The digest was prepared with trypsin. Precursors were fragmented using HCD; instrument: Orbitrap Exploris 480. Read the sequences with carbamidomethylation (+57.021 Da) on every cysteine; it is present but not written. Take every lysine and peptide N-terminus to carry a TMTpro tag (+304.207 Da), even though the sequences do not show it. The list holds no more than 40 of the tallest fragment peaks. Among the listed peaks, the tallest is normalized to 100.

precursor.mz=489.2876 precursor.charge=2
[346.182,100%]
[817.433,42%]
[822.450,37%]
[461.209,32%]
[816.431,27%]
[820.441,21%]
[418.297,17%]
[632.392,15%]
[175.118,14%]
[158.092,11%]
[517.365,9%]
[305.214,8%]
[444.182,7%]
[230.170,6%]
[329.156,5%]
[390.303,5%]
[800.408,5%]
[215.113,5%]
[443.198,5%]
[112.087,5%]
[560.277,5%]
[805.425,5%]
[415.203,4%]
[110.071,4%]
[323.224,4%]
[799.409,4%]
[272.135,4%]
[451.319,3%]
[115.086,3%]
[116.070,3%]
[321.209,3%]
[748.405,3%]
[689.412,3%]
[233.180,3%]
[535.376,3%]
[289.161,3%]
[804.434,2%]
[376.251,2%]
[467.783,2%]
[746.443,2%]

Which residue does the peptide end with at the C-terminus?
Arginine, R.

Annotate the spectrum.
112.087 = Imm-R-NH3, 158.092 = y1-NH3, 175.118 = y1, 215.113 = y2-NH3, 272.135 = y3-NH3, 289.161 = y3, 305.214 = tag ion, 329.156 = y4-NH3, 346.182 = y4, 390.303 = a1, 418.297 = b1, 444.182 = y5-NH3, 461.209 = y5, 517.365 = b2, 560.277 = y6, 632.392 = b3, 689.412 = b4

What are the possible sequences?
LVN(deam)GGGR (99%)

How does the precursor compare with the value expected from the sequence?
The calculated m/z is 489.2886, so the error is -2.0 ppm.